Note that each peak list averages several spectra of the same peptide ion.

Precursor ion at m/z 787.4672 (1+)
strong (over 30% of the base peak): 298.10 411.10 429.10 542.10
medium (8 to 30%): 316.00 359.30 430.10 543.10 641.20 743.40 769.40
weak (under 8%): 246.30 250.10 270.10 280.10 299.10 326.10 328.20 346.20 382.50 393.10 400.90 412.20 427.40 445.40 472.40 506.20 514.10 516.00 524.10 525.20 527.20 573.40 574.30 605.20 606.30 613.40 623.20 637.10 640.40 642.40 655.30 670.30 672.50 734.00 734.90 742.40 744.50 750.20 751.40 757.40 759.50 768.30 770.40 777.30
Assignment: DVTLLAR
Conf.: 0.99
PTMs: none
Chemical formula: C34H62N10O11
Calculated monoisotopic mass: 786.4600 Da
Explained intensity: 77%
Peaks accounted for: 359.30 -> y3 | 316.00 -> b3 | 429.10 -> b4 | 542.10 -> b5 | 298.10 -> b3-H2O | 411.10 -> b4-H2O | 769.40 -> prec-H2O | 412.20 -> b4-H2O iso1 | 430.10 -> b4 iso1 | 543.10 -> b5 iso1

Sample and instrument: Taxon: Rattus norvegicus. Ion dissociation was performed by CID. Fragment m/z values are accurate only to about 0.5.